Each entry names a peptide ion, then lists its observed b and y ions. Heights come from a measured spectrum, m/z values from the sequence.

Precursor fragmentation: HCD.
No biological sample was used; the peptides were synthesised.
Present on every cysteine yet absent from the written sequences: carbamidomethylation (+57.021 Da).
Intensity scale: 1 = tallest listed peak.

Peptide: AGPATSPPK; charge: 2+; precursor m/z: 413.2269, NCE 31
- 129.066 : 0.14 = b(2)
- 147.113 : 0.23 = y(1)
- 226.119 : 0.10 = b(3)
- 244.166 : 0.19 = y(2)
- 297.156 : 0.05 = b(4)
- 341.218 : 0.23 = y(3)
- 349.198 : 1.00 = y(7)(2+)
- 377.708 : 0.16 = y(8)(2+)
- 398.203 : 0.01 = b(5)
- 428.250 : 0.17 = y(4)
- 529.298 : 0.25 = y(5)
- 600.335 : 0.24 = y(6)
- 697.388 : 0.13 = y(7)
- 754.409 : 0.05 = y(8)

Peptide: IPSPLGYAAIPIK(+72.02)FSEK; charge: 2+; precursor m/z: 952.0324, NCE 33
- 147.113 : 0.07 = y(1)
- 211.144 : 0.26 = b(2)
- 276.155 : 0.04 = y(2)
- 298.176 : 0.17 = b(3)
- 363.187 : 0.12 = y(3)
- 395.229 : 0.12 = b(4)
- 508.313 : 0.03 = b(5)
- 510.256 : 0.18 = y(4)
- 565.334 : 0.03 = b(6)
- 710.372 : 0.18 = y(5)
- 728.398 : 0.03 = b(7)
- 799.435 : 0.03 = b(8)
- 803.448 : 0.07 = y(14)(2+)
- 823.456 : 0.03 = y(6)
- 846.964 : 0.01 = y(15)(2+)
- 870.472 : 0.16 = b(9)
- 895.490 : 0.02 = y(16)(2+)
- 920.509 : 1.00 = y(7)
- 983.556 : 0.10 = b(10)
- 1033.593 : 0.17 = y(8)
- 1080.609 : 0.02 = b(11)
- 1104.630 : 0.22 = y(9)
- 1175.667 : 0.23 = y(10)
- 1193.693 : 0.02 = b(12)
- 1338.730 : 0.09 = y(11)
- 1395.752 : 0.21 = y(12)
- 1508.836 : 0.05 = y(13)
- 1605.889 : 0.06 = y(14)
- 1692.921 : 0.06 = y(15)

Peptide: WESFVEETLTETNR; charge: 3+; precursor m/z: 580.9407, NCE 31
- 175.119 : 0.26 = y(1)
- 195.608 : 0.01 = y(3)(2+)
- 260.130 : 0.02 = y(4)(2+)
- 289.162 : 0.08 = y(2)
- 310.654 : 0.08 = y(5)(2+)
- 316.129 : 0.26 = b(2)
- 367.196 : 0.03 = y(6)(2+)
- 390.210 : 0.29 = y(3)
- 403.161 : 0.03 = b(3)
- 519.252 : 0.40 = y(4)
- 550.230 : 0.06 = b(4)
- 620.300 : 1.00 = y(5)
- 649.298 : 0.04 = b(5)
- 733.384 : 0.23 = y(6)
- 778.341 : 0.05 = b(6)
- 834.432 : 0.15 = y(7)
- 907.383 : 0.04 = b(7)
- 963.474 : 0.02 = y(8)
- 1092.517 : 0.04 = y(9)
- 1121.515 : 0.01 = b(9)
- 1191.585 : 0.01 = y(10)
- 1351.605 : 0.01 = b(11)

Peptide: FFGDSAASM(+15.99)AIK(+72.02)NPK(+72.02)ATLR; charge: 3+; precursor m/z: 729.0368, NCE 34
- 175.119 : 0.37 = y(1)
- 288.203 : 0.11 = y(2)
- 295.144 : 0.10 = b(2)
- 379.232 : 0.27 = y(6)(2+)
- 389.251 : 0.10 = y(3)
- 436.253 : 0.03 = y(7)(2+)
- 460.288 : 0.16 = y(4)
- 625.262 : 0.06 = b(6)
- 660.404 : 0.06 = y(5)
- 696.299 : 0.04 = b(7)
- 757.457 : 1.00 = y(6)
- 783.331 : 0.04 = b(8)
- 871.500 : 0.65 = y(7)
- 1001.403 : 0.06 = b(10)
- 1071.616 : 0.60 = y(8)
- 1114.487 : 0.06 = b(11)
- 1184.700 : 0.13 = y(9)
- 1255.737 : 0.09 = y(10)

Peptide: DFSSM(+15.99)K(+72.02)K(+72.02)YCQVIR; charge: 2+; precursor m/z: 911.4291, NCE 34
- 175.119 : 1.00 = y(1)
- 263.103 : 0.23 = b(2)
- 288.203 : 0.38 = y(2)
- 350.135 : 0.10 = b(3)
- 387.271 : 0.24 = y(3)
- 515.330 : 0.19 = y(4)

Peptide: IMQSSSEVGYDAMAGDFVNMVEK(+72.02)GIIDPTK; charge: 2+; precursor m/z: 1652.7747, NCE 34
- 147.113 : 0.08 = y(1)
- 245.132 : 0.14 = b(2)
- 248.160 : 0.13 = y(2)
- 345.213 : 1.00 = y(3)
- 373.190 : 0.19 = b(3)
- 460.240 : 0.33 = y(4)
- 547.254 : 0.03 = b(5)
- 573.324 : 0.23 = y(5)
- 634.286 : 0.04 = b(6)
- 686.408 : 0.09 = y(6)
- 743.430 : 0.51 = y(7)
- 763.329 : 0.12 = b(7)
- 862.398 : 0.09 = b(8)
- 919.419 : 0.05 = b(9)
- 943.546 : 0.33 = y(8)
- 1072.589 : 0.35 = y(9)
- 1082.482 : 0.03 = b(10)
- 1171.657 : 0.18 = y(10)
- 1268.546 : 0.03 = b(12)
- 1302.697 : 0.11 = y(11)
- 1416.740 : 0.25 = y(12)
- 1515.809 : 0.08 = y(13)
- 1662.877 : 0.12 = y(14)
- 1777.904 : 0.05 = y(15)
- 1834.926 : 0.11 = y(16)
- 1905.963 : 0.10 = y(17)

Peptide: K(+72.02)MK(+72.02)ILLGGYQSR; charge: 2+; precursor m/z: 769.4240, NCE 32
- 175.119 : 1.00 = y(1)
- 262.151 : 0.12 = y(2)
- 332.164 : 0.12 = b(2)
- 390.210 : 0.06 = y(3)
- 532.280 : 0.55 = b(3)
- 645.364 : 0.10 = b(4)
- 667.316 : 0.43 = y(6)
- 669.366 : 0.01 = y(11)(2+)
- 758.448 : 0.01 = b(5)
- 780.400 : 0.31 = y(7)
- 893.484 : 0.47 = y(8)
- 928.554 : 0.01 = b(7)
- 1006.568 : 0.19 = y(9)
- 1206.684 : 0.18 = y(10)
- 1276.697 : 0.02 = b(10)
- 1337.725 : 0.06 = y(11)

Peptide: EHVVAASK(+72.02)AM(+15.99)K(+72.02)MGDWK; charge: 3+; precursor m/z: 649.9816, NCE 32
- 134.058 : 0.02 = b(2)(2+)
- 147.113 : 0.64 = y(1)
- 267.109 : 0.79 = b(2)
- 304.164 : 0.59 = b(6)(2+)
- 333.192 : 0.96 = y(2)
- 366.177 : 0.65 = b(3)
- 418.702 : 0.08 = y(6)(2+)
- 447.738 : 0.09 = b(8)(2+)
- 448.219 : 0.07 = y(3)
- 465.246 : 0.30 = b(4)
- 483.256 : 0.13 = b(9)(2+)
- 492.220 : 0.15 = y(7)(2+)
- 505.241 : 0.69 = y(4)
- 527.738 : 0.07 = y(8)(2+)
- 536.283 : 0.42 = b(5)
- 556.774 : 0.01 = b(10)(2+)
- 607.320 : 1.00 = b(6)
- 627.797 : 0.04 = y(9)(2+)
- 636.281 : 0.73 = y(5)
- 656.832 : 0.09 = b(11)(2+)
- 694.352 : 0.37 = b(7)
- 836.397 : 0.45 = y(6)
- 841.418 : 0.04 = y(14)(2+)
- 894.468 : 0.15 = b(8)
- 901.416 : 0.05 = b(15)(2+)
- 965.505 : 0.12 = b(9)
- 983.432 : 0.65 = y(7)
- 1054.470 : 0.30 = y(8)
- 1312.657 : 0.01 = b(11)

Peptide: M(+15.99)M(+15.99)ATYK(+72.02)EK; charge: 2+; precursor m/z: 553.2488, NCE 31
- 147.113 : 0.24 = y(1)
- 276.155 : 0.21 = y(2)
- 295.078 : 0.32 = b(2)
- 320.171 : 0.01 = y(4)(2+)
- 366.115 : 0.06 = b(3)
- 406.213 : 0.01 = y(6)(2+)
- 467.163 : 0.04 = b(4)
- 476.271 : 0.36 = y(3)
- 479.731 : 0.18 = y(7)(2+)
- 480.196 : 0.02 = b(7)(2+)
- 630.226 : 0.01 = b(5)
- 639.335 : 0.47 = y(4)
- 740.383 : 0.64 = y(5)
- 811.420 : 1.00 = y(6)
- 830.342 : 0.04 = b(6)
- 958.455 : 0.10 = y(7)

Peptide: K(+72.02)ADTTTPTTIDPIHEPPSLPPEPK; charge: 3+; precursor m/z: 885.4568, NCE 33
- 147.113 : 0.27 = y(1)
- 244.166 : 1.00 = y(2)
- 272.160 : 0.21 = b(2)
- 387.187 : 0.25 = b(3)
- 488.235 : 0.10 = b(4)
- 567.314 : 0.64 = y(5)
- 934.494 : 0.08 = y(17)(2+)
- 961.535 : 0.60 = y(9)
- 983.020 : 0.34 = y(18)(2+)
- 1033.544 : 0.17 = y(19)(2+)
- 1090.578 : 0.08 = y(10)
- 1102.563 : 0.26 = b(10)
- 1192.105 : 0.09 = y(22)(2+)
- 1227.624 : 0.15 = y(23)(2+)
- 1227.637 : 0.15 = y(11)
- 1437.774 : 0.14 = y(13)

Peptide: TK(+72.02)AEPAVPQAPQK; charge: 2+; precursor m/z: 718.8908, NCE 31
- 147.113 : 0.14 = y(1)
- 275.171 : 0.02 = y(2)
- 302.171 : 0.88 = b(2)
- 372.224 : 0.37 = y(3)
- 373.208 : 0.62 = b(3)
- 384.224 : 0.03 = y(7)(2+)
- 443.261 : 0.34 = y(4)
- 502.251 : 0.21 = b(4)
- 571.320 : 0.06 = y(5)
- 668.367 : 1.00 = y(12)(2+)
- 668.373 : 1.00 = y(6)
- 767.441 : 0.11 = y(7)
- 769.409 : 0.08 = b(7)
- 838.478 : 0.03 = y(8)
- 935.531 : 0.55 = y(9)
- 1064.573 : 0.15 = y(10)
- 1065.557 : 0.09 = b(10)
- 1135.611 : 0.31 = y(11)
- 1290.669 : 0.01 = b(12)

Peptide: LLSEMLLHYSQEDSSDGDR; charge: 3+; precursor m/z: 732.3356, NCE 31
- 175.119 : 1.00 = y(1)
- 227.175 : 0.58 = b(2)
- 290.146 : 0.02 = y(2)
- 314.207 : 0.11 = b(3)
- 347.167 : 0.26 = y(3)
- 443.250 : 0.06 = b(4)
- 462.194 : 0.03 = y(4)
- 549.226 : 0.13 = y(5)
- 574.291 : 0.14 = b(5)
- 594.310 : 0.03 = b(10)(2+)
- 636.258 : 0.20 = y(6)
- 698.274 : 0.27 = y(12)(2+)
- 722.861 : 0.05 = b(12)(2+)
- 751.285 : 0.17 = y(7)
- 754.816 : 0.09 = y(13)(2+)
- 780.374 : 0.01 = b(13)(2+)
- 800.459 : 0.08 = b(7)
- 811.358 : 0.17 = y(14)(2+)
- 876.878 : 0.13 = y(15)(2+)
- 880.328 : 0.06 = y(8)
- 924.920 : 0.04 = b(16)(2+)
- 941.400 : 0.03 = y(16)(2+)
- 953.430 : 0.01 = b(17)(2+)
- 984.916 : 0.39 = y(17)(2+)
- 1008.386 : 0.06 = y(9)
- 1041.458 : 0.09 = y(18)(2+)
- 1095.418 : 0.25 = y(10)
- 1258.482 : 0.32 = y(11)
- 1315.672 : 0.05 = b(11)
- 1395.541 : 0.26 = y(12)
- 1508.625 : 0.01 = y(13)

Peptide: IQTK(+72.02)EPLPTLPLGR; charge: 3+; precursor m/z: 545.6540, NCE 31
- 175.119 : 0.14 = y(1)
- 221.642 : 0.10 = y(4)(2+)
- 232.140 : 0.02 = y(2)
- 242.150 : 0.16 = b(2)
- 272.160 : 0.02 = b(4)(2+)
- 278.184 : 0.01 = y(5)(2+)
- 328.708 : 0.01 = y(6)(2+)
- 336.682 : 0.07 = b(5)(2+)
- 343.198 : 0.04 = b(3)
- 345.224 : 0.03 = y(3)
- 377.235 : 0.31 = y(7)(2+)
- 385.208 : 0.15 = b(6)(2+)
- 441.750 : 0.01 = b(7)(2+)
- 442.277 : 0.62 = y(4)
- 482.303 : 0.01 = y(9)(2+)
- 490.277 : 0.02 = b(8)(2+)
- 543.314 : 0.07 = b(4)
- 555.361 : 0.17 = y(5)
- 656.409 : 0.19 = y(6)
- 672.356 : 0.34 = b(5)
- 702.411 : 0.01 = b(12)(2+)
- 753.462 : 1.00 = y(7)
- 761.435 : 0.02 = y(13)(2+)
- 769.409 : 0.06 = b(6)
- 866.546 : 0.01 = y(8)
- 882.493 : 0.11 = b(7)
- 963.599 : 0.01 = y(9)
- 1080.594 : 0.01 = b(9)
- 1193.678 : 0.01 = b(10)